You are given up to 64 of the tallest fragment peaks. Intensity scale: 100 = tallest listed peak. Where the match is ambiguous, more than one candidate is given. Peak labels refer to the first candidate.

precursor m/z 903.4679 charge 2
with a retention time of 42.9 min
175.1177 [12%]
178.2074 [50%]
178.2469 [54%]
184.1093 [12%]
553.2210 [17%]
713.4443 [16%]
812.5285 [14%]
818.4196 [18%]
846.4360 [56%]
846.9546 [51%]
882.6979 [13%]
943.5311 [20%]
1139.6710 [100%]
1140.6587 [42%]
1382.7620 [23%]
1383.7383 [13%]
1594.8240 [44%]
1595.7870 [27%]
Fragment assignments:
- y1+, 175.1177
- y7+, 713.4443
- y9+, 943.5311
- y11+, 1139.6710
- y14+, 1382.7620
- y16+, 1594.8240
- y17++, 846.4360
- a2+, 184.1093
- internal PPDGGE, 553.2210
Matches:
1. NPPDGGEPVMVAPLVSAR (high, 90%)
PTMs: none
Formula: C78H128N22O25S
Explained intensity: 52%
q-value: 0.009
From protein: Uncharacterized protein (I4F81_002885, A0ACC3BQM9)
Position in protein: 988-1005
Residues the ladder does not order: P3-D4, G5-E7, P8-V9, M10-V11, A12-A17

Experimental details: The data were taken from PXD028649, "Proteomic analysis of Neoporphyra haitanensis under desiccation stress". The sample analysed here came from Pyropia haitanensis. Conditions of this sample: material: thalli; treatment: hydrated (control). Proteins were subjected to digestion with trypsin. The mass spectrometer used was Orbitrap Fusion Lumos, with HCD as the fragmentation method.